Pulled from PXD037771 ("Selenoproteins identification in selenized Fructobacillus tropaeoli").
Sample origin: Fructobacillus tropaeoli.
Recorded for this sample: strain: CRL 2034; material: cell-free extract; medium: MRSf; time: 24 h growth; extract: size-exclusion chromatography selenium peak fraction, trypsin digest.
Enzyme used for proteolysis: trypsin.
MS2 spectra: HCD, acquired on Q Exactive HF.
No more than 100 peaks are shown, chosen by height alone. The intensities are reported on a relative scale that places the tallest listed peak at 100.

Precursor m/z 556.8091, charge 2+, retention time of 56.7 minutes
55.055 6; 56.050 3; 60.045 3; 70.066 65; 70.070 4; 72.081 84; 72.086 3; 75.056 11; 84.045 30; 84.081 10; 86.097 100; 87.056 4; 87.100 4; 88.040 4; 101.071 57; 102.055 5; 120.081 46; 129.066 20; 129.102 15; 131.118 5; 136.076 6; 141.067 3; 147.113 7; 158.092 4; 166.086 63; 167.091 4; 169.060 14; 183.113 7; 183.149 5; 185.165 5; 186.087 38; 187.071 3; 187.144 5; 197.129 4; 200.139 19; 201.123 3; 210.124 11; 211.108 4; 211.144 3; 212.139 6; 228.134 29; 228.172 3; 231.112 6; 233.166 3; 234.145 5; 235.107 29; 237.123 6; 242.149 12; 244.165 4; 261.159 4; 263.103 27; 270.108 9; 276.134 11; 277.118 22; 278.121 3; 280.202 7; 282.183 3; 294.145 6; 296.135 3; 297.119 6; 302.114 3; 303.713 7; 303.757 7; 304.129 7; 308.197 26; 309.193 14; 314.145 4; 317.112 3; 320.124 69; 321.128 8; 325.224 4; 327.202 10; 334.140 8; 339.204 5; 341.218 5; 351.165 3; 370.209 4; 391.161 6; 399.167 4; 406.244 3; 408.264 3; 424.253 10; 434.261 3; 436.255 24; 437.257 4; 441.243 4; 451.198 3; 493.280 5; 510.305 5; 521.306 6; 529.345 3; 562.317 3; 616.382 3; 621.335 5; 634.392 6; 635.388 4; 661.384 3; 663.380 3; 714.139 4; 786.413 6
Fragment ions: y1 166.086, y2 294.145, y3 351.165, y7 786.413, b2 228.134, b3 327.202, b4 424.253, b5 521.306, b6 634.392, y2-H2O 276.134, y2-NH3 277.118, y3-NH3 334.140, b2-H2O 210.124, b2-NH3 211.108, b3-H2O 309.193, b4-H2O 406.244, b6-H2O 616.382, a1 101.071, a2 200.139, int(QG-CO) 158.092, int(PL-CO) 183.149, int(QG) 186.087, int(VP) 197.129, int(PL) 211.144, int(LQ) 242.149, int(PPL) 308.197, int(QGQ) 314.145, int(PLQ) 339.204, int(PPLQ) 436.255, int(PPLQG) 493.280, int(PPLQGQ) 621.335, P immonium 70.066, V immonium 72.081, Q-NH3 immonium 84.045, L/I immonium 86.097, F immonium 120.081, L/I immonium iso1 87.100, y1 iso1 167.091, y2-NH3 iso1 278.121, int(PPLQ) iso1 437.257
Matches:
1) QVVPPLQGQF, 0.99
Molecular formula: C52H81N13O14; Error: +0.9 ppm; Matched intensity: 64%; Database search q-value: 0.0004; Observed mass: 1111.604 Da; Order not fixed by the main ion series: Q1-V2